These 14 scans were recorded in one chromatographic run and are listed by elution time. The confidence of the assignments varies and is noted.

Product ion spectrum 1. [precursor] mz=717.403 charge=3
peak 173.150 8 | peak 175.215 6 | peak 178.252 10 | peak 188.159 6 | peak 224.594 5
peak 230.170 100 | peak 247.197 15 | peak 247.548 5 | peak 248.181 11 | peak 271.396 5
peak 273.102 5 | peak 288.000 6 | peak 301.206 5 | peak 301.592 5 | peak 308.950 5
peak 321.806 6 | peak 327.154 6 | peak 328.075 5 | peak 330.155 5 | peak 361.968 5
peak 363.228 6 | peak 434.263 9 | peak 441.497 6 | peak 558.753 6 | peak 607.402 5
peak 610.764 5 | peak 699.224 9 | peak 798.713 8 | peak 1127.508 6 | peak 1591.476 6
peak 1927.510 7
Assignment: no peptide assigned

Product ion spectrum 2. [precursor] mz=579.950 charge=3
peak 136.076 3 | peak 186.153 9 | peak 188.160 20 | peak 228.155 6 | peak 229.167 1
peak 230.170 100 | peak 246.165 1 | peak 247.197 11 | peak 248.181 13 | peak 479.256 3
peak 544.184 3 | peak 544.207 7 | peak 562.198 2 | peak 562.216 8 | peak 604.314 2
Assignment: unidentified

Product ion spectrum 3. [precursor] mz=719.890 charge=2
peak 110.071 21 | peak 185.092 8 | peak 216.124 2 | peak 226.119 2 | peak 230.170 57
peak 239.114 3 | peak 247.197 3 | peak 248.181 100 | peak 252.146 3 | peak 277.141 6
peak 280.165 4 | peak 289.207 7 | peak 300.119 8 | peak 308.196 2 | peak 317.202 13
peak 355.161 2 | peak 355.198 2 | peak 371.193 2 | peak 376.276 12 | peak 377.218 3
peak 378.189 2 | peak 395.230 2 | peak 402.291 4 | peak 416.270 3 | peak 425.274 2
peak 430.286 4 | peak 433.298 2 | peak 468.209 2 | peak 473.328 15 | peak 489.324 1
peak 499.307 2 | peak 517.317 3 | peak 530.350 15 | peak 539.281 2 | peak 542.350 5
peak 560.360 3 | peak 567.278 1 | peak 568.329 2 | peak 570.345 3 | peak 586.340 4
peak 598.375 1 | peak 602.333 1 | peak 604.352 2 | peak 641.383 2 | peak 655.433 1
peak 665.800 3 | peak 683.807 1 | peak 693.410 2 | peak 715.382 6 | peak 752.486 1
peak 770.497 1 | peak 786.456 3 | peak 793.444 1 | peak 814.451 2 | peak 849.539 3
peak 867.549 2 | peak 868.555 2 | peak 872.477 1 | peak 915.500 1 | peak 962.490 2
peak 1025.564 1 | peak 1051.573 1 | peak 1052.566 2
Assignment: [+229.1629]-SVPQAS[+79.9663]SPK[+229.1629]
Certainty: leaning
Competing matches: [+229.1629]-SVPQASS[+79.9663]PK[+229.1629] - doubtful
Labelled peaks, taking the likeliest candidate:
peak 110.071 21 <?> | peak 185.092 8 <?> | peak 216.124 2 <?> | peak 226.119 2 <?> | peak 230.170 57 <cleaved tag>
peak 239.114 3 <?> | peak 247.197 3 <?> | peak 248.181 100 <?> | peak 252.146 3 <?> | peak 277.141 6 <?>
peak 280.165 4 <?> | peak 289.207 7 <a1+> | peak 300.119 8 <?> | peak 308.196 2 <?> | peak 317.202 13 <b1+>
peak 355.161 2 <?> | peak 355.198 2 <?> | peak 371.193 2 <?> | peak 376.276 12 <y1+> | peak 377.218 3 <?>
peak 378.189 2 <?> | peak 395.230 2 <?> | peak 402.291 4 <?> | peak 416.270 3 <b2+> | peak 425.274 2 <?>
peak 430.286 4 <?> | peak 433.298 2 <?> | peak 468.209 2 <?> | peak 473.328 15 <y2+> | peak 489.324 1 <?>
peak 499.307 2 <?> | peak 517.317 3 <?> | peak 530.350 15 <?> | peak 539.281 2 <?> | peak 542.350 5 <y3-H2O+>
peak 560.360 3 <y3+> | peak 567.278 1 <?> | peak 568.329 2 <?> | peak 570.345 3 <?> | peak 586.340 4 <?>
peak 598.375 1 <?> | peak 602.333 1 <?> | peak 604.352 2 <?> | peak 641.383 2 <b4+> | peak 655.433 1 <?>
peak 665.800 3 <?> | peak 683.807 1 <?> | peak 693.410 2 <?> | peak 715.382 6 <?> | peak 752.486 1 <?>
peak 770.497 1 <?> | peak 786.456 3 <?> | peak 793.444 1 <?> | peak 814.451 2 <?> | peak 849.539 3 <?>
peak 867.549 2 <?> | peak 868.555 2 <?> | peak 872.477 1 <?> | peak 915.500 1 <?> | peak 962.490 2 <?>
peak 1025.564 1 <?> | peak 1051.573 1 <?> | peak 1052.566 2 <?>

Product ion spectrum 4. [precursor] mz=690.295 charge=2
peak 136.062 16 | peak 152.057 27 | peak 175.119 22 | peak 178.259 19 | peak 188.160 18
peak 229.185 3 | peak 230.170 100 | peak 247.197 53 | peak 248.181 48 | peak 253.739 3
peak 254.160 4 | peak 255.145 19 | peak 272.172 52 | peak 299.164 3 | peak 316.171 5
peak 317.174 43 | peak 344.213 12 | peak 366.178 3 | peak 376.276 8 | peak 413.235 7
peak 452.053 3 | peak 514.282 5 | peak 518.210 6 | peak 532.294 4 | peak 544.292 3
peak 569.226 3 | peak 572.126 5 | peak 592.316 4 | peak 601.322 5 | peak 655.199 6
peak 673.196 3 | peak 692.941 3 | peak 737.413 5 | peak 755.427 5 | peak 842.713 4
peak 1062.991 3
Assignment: [+229.1629]-NSTS[+79.9663]S[+79.9663]IEPR
Certainty: tentative
Competing matches: [+229.1629]-NS[+79.9663]TS[+79.9663]SIEPR - doubtful; [+229.1629]-NS[+79.9663]TSS[+79.9663]IEPR - doubtful
Labelled peaks, taking the likeliest candidate:
peak 136.062 16 <?> | peak 152.057 27 <?> | peak 175.119 22 <y1+> | peak 178.259 19 <?> | peak 188.160 18 <?>
peak 229.185 3 <?> | peak 230.170 100 <cleaved tag> | peak 247.197 53 <?> | peak 248.181 48 <?> | peak 253.739 3 <?>
peak 254.160 4 <y2-H2O+> | peak 255.145 19 <y2-NH3+> | peak 272.172 52 <y2+> | peak 299.164 3 <?> | peak 316.171 5 <?>
peak 317.174 43 <?> | peak 344.213 12 <b1+> | peak 366.178 3 <?> | peak 376.276 8 <?> | peak 413.235 7 <b2-H2O+>
peak 452.053 3 <?> | peak 514.282 5 <b3-H2O+> | peak 518.210 6 <?> | peak 532.294 4 <b3+> | peak 544.292 3 <?>
peak 569.226 3 <?> | peak 572.126 5 <?> | peak 592.316 4 <?> | peak 601.322 5 <b4-H3PO4+> | peak 655.199 6 <?>
peak 673.196 3 <?> | peak 692.941 3 <?> | peak 737.413 5 <?> | peak 755.427 5 <?> | peak 842.713 4 <?>
peak 1062.991 3 <?>

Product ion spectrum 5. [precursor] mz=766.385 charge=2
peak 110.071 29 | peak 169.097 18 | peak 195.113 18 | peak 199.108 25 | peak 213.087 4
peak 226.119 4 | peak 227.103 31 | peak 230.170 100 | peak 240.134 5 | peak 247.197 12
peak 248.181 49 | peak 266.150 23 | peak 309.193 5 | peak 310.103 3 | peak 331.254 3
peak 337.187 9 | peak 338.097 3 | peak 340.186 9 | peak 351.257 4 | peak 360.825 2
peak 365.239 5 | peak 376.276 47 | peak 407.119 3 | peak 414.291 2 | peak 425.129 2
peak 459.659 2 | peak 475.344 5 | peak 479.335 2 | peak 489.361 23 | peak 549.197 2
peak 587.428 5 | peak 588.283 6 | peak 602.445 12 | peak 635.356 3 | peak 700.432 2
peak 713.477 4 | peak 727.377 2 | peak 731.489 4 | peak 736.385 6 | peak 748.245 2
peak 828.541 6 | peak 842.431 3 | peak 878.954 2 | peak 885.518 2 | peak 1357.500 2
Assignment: not identified

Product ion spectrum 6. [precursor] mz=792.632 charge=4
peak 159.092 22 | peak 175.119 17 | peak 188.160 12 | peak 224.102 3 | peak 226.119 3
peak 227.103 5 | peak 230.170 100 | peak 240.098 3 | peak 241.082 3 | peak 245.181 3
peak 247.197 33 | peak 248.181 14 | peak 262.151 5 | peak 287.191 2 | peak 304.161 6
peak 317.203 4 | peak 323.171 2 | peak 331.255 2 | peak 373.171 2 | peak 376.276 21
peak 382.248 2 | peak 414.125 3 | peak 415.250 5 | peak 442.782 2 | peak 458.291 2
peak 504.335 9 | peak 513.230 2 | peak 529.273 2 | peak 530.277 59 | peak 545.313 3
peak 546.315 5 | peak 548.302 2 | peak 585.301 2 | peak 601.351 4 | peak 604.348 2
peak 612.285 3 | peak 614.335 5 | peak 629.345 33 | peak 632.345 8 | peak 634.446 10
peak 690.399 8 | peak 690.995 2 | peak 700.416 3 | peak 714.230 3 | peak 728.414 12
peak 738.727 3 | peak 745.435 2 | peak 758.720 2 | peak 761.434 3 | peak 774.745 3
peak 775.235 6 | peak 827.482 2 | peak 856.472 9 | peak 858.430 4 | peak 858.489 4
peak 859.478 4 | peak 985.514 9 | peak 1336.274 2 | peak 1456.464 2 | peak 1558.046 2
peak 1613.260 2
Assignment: unknown

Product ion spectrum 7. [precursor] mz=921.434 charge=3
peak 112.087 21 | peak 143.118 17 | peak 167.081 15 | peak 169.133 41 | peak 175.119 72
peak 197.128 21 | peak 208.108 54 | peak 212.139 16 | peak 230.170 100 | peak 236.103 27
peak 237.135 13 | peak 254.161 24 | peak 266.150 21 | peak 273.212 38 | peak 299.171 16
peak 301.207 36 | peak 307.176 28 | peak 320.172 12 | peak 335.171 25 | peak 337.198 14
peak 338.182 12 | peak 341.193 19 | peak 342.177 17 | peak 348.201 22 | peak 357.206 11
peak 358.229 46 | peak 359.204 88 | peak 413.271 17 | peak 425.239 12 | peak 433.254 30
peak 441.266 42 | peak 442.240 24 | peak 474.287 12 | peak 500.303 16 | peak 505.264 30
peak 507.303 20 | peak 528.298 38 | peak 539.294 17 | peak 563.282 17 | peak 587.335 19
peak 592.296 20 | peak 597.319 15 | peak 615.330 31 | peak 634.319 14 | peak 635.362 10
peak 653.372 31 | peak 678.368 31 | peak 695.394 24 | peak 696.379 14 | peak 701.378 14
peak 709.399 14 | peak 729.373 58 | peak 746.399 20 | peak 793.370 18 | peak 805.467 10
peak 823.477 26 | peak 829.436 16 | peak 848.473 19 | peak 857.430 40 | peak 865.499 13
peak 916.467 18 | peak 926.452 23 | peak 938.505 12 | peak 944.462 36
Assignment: [+229.1629]-AGM[+15.9949]SS[+79.9663]NQSISSPVLDAVPRT[+79.9663]PSR
Certainty: leaning
Competing matches: [+229.1629]-AGM[+15.9949]SSNQS[+79.9663]ISSPVLDAVPRT[+79.9663]PSR - doubtful
Labelled peaks, taking the likeliest candidate:
peak 112.087 21 <R-NH3 immonium> | peak 143.118 17 <?> | peak 167.081 15 <?> | peak 169.133 41 <?> | peak 175.119 72 <y1+>
peak 197.128 21 <?> | peak 208.108 54 <?> | peak 212.139 16 <?> | peak 230.170 100 <cleaved tag> | peak 236.103 27 <?>
peak 237.135 13 <?> | peak 254.161 24 <?> | peak 266.150 21 <?> | peak 273.212 38 <a1+> | peak 299.171 16 <?>
peak 301.207 36 <b1+> | peak 307.176 28 <?> | peak 320.172 12 <?> | peak 335.171 25 <?> | peak 337.198 14 <?>
peak 338.182 12 <?> | peak 341.193 19 <y3-H2O+> | peak 342.177 17 <y3-NH3+> | peak 348.201 22 <y6-H3PO4++> | peak 357.206 11 <?>
peak 358.229 46 <b2+> | peak 359.204 88 <y3+> | peak 413.271 17 <?> | peak 425.239 12 <PVLD internal> | peak 433.254 30 <y8-H3PO4++>
peak 441.266 42 <b3-CH4SO+> | peak 442.240 24 <y4-H3PO4+> | peak 474.287 12 <?> | peak 500.303 16 <?> | peak 505.264 30 <b3+>
peak 507.303 20 <?> | peak 528.298 38 <b4-CH4SO+> | peak 539.294 17 <?> | peak 563.282 17 <?> | peak 587.335 19 <?>
peak 592.296 20 <b4+> | peak 597.319 15 <?> | peak 615.330 31 <?> | peak 634.319 14 <?> | peak 635.362 10 <?>
peak 653.372 31 <?> | peak 678.368 31 <?> | peak 695.394 24 <y6-H3PO4+> | peak 696.379 14 <?> | peak 701.378 14 <?>
peak 709.399 14 <?> | peak 729.373 58 <?> | peak 746.399 20 <?> | peak 793.370 18 <y6+> | peak 805.467 10 <?>
peak 823.477 26 <?> | peak 829.436 16 <?> | peak 848.473 19 <?> | peak 857.430 40 <?> | peak 865.499 13 <y8-H3PO4+>
peak 916.467 18 <?> | peak 926.452 23 <?> | peak 938.505 12 <?> | peak 944.462 36 <?>

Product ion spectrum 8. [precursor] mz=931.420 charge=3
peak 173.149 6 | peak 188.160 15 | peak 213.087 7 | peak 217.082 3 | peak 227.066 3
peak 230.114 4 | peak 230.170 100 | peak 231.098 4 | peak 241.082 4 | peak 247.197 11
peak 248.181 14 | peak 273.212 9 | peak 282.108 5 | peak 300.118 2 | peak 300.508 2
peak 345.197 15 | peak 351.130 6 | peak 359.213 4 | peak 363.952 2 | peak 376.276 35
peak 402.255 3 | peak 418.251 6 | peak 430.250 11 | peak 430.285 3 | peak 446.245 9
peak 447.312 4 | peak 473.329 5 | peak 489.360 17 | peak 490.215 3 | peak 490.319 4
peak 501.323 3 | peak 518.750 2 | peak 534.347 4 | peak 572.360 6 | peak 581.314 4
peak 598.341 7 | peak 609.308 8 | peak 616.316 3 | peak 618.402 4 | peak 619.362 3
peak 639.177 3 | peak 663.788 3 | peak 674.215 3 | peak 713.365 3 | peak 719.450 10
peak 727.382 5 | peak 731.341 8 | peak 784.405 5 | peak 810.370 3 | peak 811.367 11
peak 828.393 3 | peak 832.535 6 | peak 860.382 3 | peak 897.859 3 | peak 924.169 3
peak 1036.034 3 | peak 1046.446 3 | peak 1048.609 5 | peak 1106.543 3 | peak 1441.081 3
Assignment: [+229.1629]-DTYSDRS[+79.9663]GSSS[+79.9663]PDSEITELK[+229.1629]
Certainty: tentative
Competing matches: [+229.1629]-DTYSDRS[+79.9663]GSS[+79.9663]SPDSEITELK[+229.1629] - doubtful; [+229.1629]-DTYSDRSGSS[+79.9663]S[+79.9663]PDSEITELK[+229.1629] - doubtful; [+229.1629]-DTYSDRSGS[+79.9663]SS[+79.9663]PDSEITELK[+229.1629] - doubtful
Labelled peaks, taking the likeliest candidate:
peak 173.149 6 <?> | peak 188.160 15 <?> | peak 213.087 7 <?> | peak 217.082 3 <?> | peak 227.066 3 <?>
peak 230.114 4 <?> | peak 230.170 100 <cleaved tag> | peak 231.098 4 <?> | peak 241.082 4 <?> | peak 247.197 11 <?>
peak 248.181 14 <?> | peak 273.212 9 <?> | peak 282.108 5 <PDS-H2O internal> | peak 300.118 2 <PDS internal> | peak 300.508 2 <?>
peak 345.197 15 <b1+> | peak 351.130 6 <?> | peak 359.213 4 <?> | peak 363.952 2 <?> | peak 376.276 35 <y1+>
peak 402.255 3 <?> | peak 418.251 6 <a2+> | peak 430.250 11 <?> | peak 430.285 3 <?> | peak 446.245 9 <b2+>
peak 447.312 4 <?> | peak 473.329 5 <?> | peak 489.360 17 <y2+> | peak 490.215 3 <?> | peak 490.319 4 <?>
peak 501.323 3 <?> | peak 518.750 2 <b7-H3PO4++> | peak 534.347 4 <?> | peak 572.360 6 <?> | peak 581.314 4 <a3+>
peak 598.341 7 <?> | peak 609.308 8 <b3+> | peak 616.316 3 <?> | peak 618.402 4 <y3+> | peak 619.362 3 <?>
peak 639.177 3 <?> | peak 663.788 3 <?> | peak 674.215 3 <?> | peak 713.365 3 <?> | peak 719.450 10 <y4+>
peak 727.382 5 <?> | peak 731.341 8 <?> | peak 784.405 5 <?> | peak 810.370 3 <?> | peak 811.367 11 <b5+>
peak 828.393 3 <?> | peak 832.535 6 <y5+> | peak 860.382 3 <?> | peak 897.859 3 <?> | peak 924.169 3 <?>
peak 1036.034 3 <?> | peak 1046.446 3 <?> | peak 1048.609 5 <y7+> | peak 1106.543 3 <?> | peak 1441.081 3 <?>

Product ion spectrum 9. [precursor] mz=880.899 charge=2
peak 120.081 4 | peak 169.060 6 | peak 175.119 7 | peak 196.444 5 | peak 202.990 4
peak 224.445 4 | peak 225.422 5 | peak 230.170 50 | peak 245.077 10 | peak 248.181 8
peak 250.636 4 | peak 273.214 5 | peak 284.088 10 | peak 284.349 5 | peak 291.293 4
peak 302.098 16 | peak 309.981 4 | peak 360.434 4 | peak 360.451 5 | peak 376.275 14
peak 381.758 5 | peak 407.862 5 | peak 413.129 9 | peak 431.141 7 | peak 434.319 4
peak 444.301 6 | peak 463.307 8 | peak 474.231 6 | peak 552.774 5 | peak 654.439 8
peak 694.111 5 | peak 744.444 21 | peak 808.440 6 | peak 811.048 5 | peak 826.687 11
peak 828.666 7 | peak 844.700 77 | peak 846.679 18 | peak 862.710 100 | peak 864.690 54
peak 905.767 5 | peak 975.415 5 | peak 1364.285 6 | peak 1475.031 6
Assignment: [+42.0106]-SGDEM[+15.9949]IFDPTM[+15.9949]SK[+229.1629]
Certainty: fairly confident
Modifications: acetylation on the N-terminus, oxidation on M5, oxidation on M11 and a TMT 6/10/11-plex tag on K13 | Calculated mass: 1759.7847 Da
Labelled peaks:
peak 120.081 4 <F immonium> | peak 169.060 6 <b2-H2O+> | peak 175.119 7 <?> | peak 196.444 5 <?> | peak 202.990 4 <?>
peak 224.445 4 <?> | peak 225.422 5 <?> | peak 230.170 50 <cleaved tag> | peak 245.077 10 <?> | peak 248.181 8 <?>
peak 250.636 4 <?> | peak 273.214 5 <?> | peak 284.088 10 <b3-H2O+> | peak 284.349 5 <?> | peak 291.293 4 <?>
peak 302.098 16 <b3+> | peak 309.981 4 <?> | peak 360.434 4 <?> | peak 360.451 5 <?> | peak 376.275 14 <y1+>
peak 381.758 5 <?> | peak 407.862 5 <?> | peak 413.129 9 <b4-H2O+> | peak 431.141 7 <b4+> | peak 434.319 4 <?>
peak 444.301 6 <?> | peak 463.307 8 <y2+> | peak 474.231 6 <?> | peak 552.774 5 <?> | peak 654.439 8 <?>
peak 694.111 5 <?> | peak 744.444 21 <y5-CH4SO+> | peak 808.440 6 <y5+> | peak 811.048 5 <?> | peak 826.687 11 <?>
peak 828.666 7 <?> | peak 844.700 77 <?> | peak 846.679 18 <?> | peak 862.710 100 <?> | peak 864.690 54 <?>
peak 905.767 5 <?> | peak 975.415 5 <?> | peak 1364.285 6 <?> | peak 1475.031 6 <?>

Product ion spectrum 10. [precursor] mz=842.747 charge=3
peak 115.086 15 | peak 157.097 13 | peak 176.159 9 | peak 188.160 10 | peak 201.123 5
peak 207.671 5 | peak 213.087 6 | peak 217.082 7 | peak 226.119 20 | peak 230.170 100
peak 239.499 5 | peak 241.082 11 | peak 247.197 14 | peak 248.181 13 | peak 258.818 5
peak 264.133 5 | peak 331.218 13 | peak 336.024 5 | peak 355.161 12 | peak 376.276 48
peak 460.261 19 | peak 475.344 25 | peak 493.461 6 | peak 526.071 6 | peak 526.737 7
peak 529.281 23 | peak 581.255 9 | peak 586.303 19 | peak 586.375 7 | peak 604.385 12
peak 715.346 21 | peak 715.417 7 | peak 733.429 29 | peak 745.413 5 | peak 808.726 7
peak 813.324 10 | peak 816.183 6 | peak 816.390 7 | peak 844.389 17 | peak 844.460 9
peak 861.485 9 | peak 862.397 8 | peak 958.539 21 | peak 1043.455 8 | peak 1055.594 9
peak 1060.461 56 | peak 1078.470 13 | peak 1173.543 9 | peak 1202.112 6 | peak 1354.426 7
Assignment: [+229.1629]-TES[+79.9663]GEETDLISPPQEEVK[+229.1629]
Certainty: fairly confident
Modifications: a TMT 6/10/11-plex tag on the N-terminus, phosphorylation on S3 and a TMT 6/10/11-plex tag on K18 | Calculated mass: 2525.2192 Da
Labelled peaks:
peak 115.086 15 <?> | peak 157.097 13 <?> | peak 176.159 9 <?> | peak 188.160 10 <?> | peak 201.123 5 <IS internal>
peak 207.671 5 <?> | peak 213.087 6 <?> | peak 217.082 7 <TD internal> | peak 226.119 20 <PQ internal> | peak 230.170 100 <cleaved tag>
peak 239.499 5 <?> | peak 241.082 11 <?> | peak 247.197 14 <?> | peak 248.181 13 <?> | peak 258.818 5 <?>
peak 264.133 5 <?> | peak 331.218 13 <b1+> | peak 336.024 5 <?> | peak 355.161 12 <PQE internal> | peak 376.276 48 <y1+>
peak 460.261 19 <b2+> | peak 475.344 25 <y2+> | peak 493.461 6 <?> | peak 526.071 6 <?> | peak 526.737 7 <?>
peak 529.281 23 <b3-H3PO4+> | peak 581.255 9 <PPQEE internal> | peak 586.303 19 <b4-H3PO4+> | peak 586.375 7 <y3-H2O+> | peak 604.385 12 <y3+>
peak 715.346 21 <b5-H3PO4+> | peak 715.417 7 <y4-H2O+> | peak 733.429 29 <y4+> | peak 745.413 5 <?> | peak 808.726 7 <?>
peak 813.324 10 <b5+> | peak 816.183 6 <?> | peak 816.390 7 <?> | peak 844.389 17 <b6-H3PO4+> | peak 844.460 9 <y5-NH3+>
peak 861.485 9 <y5+> | peak 862.397 8 <?> | peak 958.539 21 <y6+> | peak 1043.455 8 <?> | peak 1055.594 9 <y7+>
peak 1060.461 56 <b8-H3PO4+> | peak 1078.470 13 <?> | peak 1173.543 9 <b9-H3PO4+> | peak 1202.112 6 <?> | peak 1354.426 7 <?>

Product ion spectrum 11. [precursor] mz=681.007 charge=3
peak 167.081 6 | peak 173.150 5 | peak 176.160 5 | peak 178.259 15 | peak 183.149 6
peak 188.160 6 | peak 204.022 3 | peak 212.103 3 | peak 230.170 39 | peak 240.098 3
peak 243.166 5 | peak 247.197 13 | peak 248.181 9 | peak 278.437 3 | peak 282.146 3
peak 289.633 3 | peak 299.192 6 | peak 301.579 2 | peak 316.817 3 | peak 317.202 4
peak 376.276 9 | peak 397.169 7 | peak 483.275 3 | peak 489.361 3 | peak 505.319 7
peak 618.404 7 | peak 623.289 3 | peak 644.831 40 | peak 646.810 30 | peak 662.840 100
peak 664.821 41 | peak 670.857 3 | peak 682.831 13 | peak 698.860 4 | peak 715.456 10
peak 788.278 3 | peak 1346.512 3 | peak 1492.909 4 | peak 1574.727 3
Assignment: [+229.1629]-SPSLS[+79.9663]PSPPS[+79.9663]PLEK[+229.1629]
Certainty: doubtful
Competing matches: [+229.1629]-SPSLS[+79.9663]PS[+79.9663]PPSPLEK[+229.1629] - doubtful; [+229.1629]-S[+79.9663]PSLSPSPPS[+79.9663]PLEK[+229.1629] - doubtful; [+229.1629]-SPS[+79.9663]LSPSPPS[+79.9663]PLEK[+229.1629] - doubtful
Labelled peaks, taking the likeliest candidate:
peak 167.081 6 <?> | peak 173.150 5 <?> | peak 176.160 5 <?> | peak 178.259 15 <?> | peak 183.149 6 <?>
peak 188.160 6 <?> | peak 204.022 3 <?> | peak 212.103 3 <?> | peak 230.170 39 <cleaved tag> | peak 240.098 3 <?>
peak 243.166 5 <?> | peak 247.197 13 <?> | peak 248.181 9 <?> | peak 278.437 3 <?> | peak 282.146 3 <?>
peak 289.633 3 <?> | peak 299.192 6 <?> | peak 301.579 2 <?> | peak 316.817 3 <?> | peak 317.202 4 <b1+>
peak 376.276 9 <y1+> | peak 397.169 7 <?> | peak 483.275 3 <b3-H2O+> | peak 489.361 3 <?> | peak 505.319 7 <y2+>
peak 618.404 7 <y3+> | peak 623.289 3 <?> | peak 644.831 40 <?> | peak 646.810 30 <?> | peak 662.840 100 <?>
peak 664.821 41 <?> | peak 670.857 3 <?> | peak 682.831 13 <?> | peak 698.860 4 <?> | peak 715.456 10 <y4+>
peak 788.278 3 <?> | peak 1346.512 3 <?> | peak 1492.909 4 <?> | peak 1574.727 3 <?>

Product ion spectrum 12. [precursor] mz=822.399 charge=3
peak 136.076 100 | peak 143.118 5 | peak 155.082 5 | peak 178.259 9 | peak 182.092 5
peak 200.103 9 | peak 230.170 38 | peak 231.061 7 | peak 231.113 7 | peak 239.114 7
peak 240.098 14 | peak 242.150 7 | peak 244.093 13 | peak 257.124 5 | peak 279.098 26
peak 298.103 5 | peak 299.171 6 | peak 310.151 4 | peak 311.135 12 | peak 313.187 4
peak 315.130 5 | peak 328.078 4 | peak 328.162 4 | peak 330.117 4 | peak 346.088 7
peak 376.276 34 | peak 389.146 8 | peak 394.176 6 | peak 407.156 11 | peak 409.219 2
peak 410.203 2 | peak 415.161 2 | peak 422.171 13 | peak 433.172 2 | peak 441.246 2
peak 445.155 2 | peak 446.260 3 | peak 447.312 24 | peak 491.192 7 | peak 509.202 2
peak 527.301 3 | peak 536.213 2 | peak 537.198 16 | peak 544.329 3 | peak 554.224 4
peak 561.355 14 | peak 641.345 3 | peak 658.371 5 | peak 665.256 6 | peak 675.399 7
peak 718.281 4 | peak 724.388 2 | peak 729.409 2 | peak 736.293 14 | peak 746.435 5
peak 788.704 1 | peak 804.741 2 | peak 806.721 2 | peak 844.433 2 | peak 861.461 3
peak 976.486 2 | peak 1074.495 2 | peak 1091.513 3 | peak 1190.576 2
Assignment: unknown

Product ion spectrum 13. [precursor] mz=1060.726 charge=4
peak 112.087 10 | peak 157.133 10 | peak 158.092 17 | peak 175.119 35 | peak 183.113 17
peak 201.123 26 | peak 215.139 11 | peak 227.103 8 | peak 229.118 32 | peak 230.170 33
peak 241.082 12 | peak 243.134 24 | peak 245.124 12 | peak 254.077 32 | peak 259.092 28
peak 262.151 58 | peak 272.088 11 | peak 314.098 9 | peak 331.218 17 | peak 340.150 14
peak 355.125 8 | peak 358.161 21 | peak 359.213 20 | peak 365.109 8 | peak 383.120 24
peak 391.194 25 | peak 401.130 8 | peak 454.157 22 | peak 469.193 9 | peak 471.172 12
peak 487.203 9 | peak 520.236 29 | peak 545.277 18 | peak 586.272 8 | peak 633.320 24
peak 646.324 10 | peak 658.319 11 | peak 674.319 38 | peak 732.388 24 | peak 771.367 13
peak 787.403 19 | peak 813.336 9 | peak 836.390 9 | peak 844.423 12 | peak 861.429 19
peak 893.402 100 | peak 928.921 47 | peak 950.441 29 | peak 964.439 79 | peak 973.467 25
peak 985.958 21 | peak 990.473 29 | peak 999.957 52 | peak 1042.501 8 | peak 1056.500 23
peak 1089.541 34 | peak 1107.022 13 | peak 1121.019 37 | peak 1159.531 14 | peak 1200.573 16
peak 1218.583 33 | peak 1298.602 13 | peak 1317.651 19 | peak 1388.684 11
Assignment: [+229.1629]-EGEELGEGERPEEDAAALELSS[+79.9663]DEAVEVEEVIEESR
Certainty: tentative
Competing matches: [+229.1629]-EGEELGEGERPEEDAAALELS[+79.9663]SDEAVEVEEVIEESR - doubtful
Labelled peaks, taking the likeliest candidate:
peak 112.087 10 <R-NH3 immonium> | peak 157.133 10 <?> | peak 158.092 17 <y1-NH3+> | peak 175.119 35 <y1+> | peak 183.113 17 <LS-H2O internal>
peak 201.123 26 <LS internal> | peak 215.139 11 <EL-CO internal> | peak 227.103 8 <PE internal> | peak 229.118 32 <VE internal> | peak 230.170 33 <cleaved tag>
peak 241.082 12 <EE-H2O internal> | peak 243.134 24 <EL internal> | peak 245.124 12 <y2-NH3+> | peak 254.077 32 <?> | peak 259.092 28 <EE internal>
peak 262.151 58 <y2+> | peak 272.088 11 <?> | peak 314.098 9 <?> | peak 331.218 17 <a1+> | peak 340.150 14 <EVE-H2O internal>
peak 355.125 8 <?> | peak 358.161 21 <EVE internal> | peak 359.213 20 <b1+> | peak 365.109 8 <?> | peak 383.120 24 <?>
peak 391.194 25 <y3+> | peak 401.130 8 <?> | peak 454.157 22 <?> | peak 469.193 9 <?> | peak 471.172 12 <PEED internal>
peak 487.203 9 <EVEE internal> | peak 520.236 29 <y4+> | peak 545.277 18 <b3+> | peak 586.272 8 <?> | peak 633.320 24 <y5+>
peak 646.324 10 <a4+> | peak 658.319 11 <b10++> | peak 674.319 38 <b4+> | peak 732.388 24 <y6+> | peak 771.367 13 <b12++>
peak 787.403 19 <b5+> | peak 813.336 9 <?> | peak 836.390 9 <?> | peak 844.423 12 <b6+> | peak 861.429 19 <y7+>
peak 893.402 100 <b14++> | peak 928.921 47 <b15++> | peak 950.441 29 <?> | peak 964.439 79 <b16++> | peak 973.467 25 <b7+>
peak 985.958 21 <?> | peak 990.473 29 <y8+> | peak 999.957 52 <b17++> | peak 1042.501 8 <?> | peak 1056.500 23 <b18++>
peak 1089.541 34 <y9+> | peak 1107.022 13 <?> | peak 1121.019 37 <b19++> | peak 1159.531 14 <b9+> | peak 1200.573 16 <y10-H2O+>
peak 1218.583 33 <y10+> | peak 1298.602 13 <b10-NH3+> | peak 1317.651 19 <y11+> | peak 1388.684 11 <y12+>

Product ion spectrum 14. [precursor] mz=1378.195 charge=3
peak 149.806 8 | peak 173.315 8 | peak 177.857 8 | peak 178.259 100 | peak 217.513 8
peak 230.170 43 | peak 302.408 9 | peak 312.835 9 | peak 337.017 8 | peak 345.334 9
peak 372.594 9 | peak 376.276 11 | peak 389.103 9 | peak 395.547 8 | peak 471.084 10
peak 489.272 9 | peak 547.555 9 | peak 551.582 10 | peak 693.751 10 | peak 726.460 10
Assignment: no peptide assigned

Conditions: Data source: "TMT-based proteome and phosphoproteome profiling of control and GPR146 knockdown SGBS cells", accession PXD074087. Taxonomy: Homo sapiens. The protease used was trypsin. Instrument used: Orbitrap Fusion Lumos. Fragmentation used: HCD.